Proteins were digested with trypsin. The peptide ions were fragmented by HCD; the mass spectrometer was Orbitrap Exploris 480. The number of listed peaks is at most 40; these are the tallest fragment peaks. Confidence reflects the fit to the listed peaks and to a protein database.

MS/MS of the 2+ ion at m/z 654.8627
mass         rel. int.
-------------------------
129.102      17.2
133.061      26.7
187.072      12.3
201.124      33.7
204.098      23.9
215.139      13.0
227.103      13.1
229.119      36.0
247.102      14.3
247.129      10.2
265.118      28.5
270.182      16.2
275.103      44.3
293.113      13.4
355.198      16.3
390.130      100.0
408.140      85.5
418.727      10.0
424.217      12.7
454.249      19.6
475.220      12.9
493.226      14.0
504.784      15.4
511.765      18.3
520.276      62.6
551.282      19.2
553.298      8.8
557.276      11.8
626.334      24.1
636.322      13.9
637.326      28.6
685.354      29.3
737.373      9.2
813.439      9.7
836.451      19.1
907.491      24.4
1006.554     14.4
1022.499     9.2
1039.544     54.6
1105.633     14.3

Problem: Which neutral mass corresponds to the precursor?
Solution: Mass (neutral) 1307.711 Da, computed as (m/z − 1.00728) × 2.

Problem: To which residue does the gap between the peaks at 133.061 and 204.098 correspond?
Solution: It works out to 71.037, which fits alanine (A) (residue mass 71.037).

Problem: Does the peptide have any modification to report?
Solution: None to report.

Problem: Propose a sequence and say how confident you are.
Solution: VGLPEKPPSTVAN
Reliability: firm

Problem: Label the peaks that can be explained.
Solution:
129.10: a2
133.06: y1
187.07: y2-NH3
204.10: y2
270.18: b3
355.20: int PEK
511.77: y10-NH3++
520.28: y10++
553.30: int PPSTVA
685.35: y7
813.44: y8
1006.55: b10
1039.54: y10
1105.63: b11

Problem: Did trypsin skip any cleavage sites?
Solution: The peptide contains none.

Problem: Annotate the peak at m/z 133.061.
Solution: mz=133.061; ion=y1; description=the last residue (N), charge 1+

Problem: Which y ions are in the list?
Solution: y1, y2, y7, y8 and y10.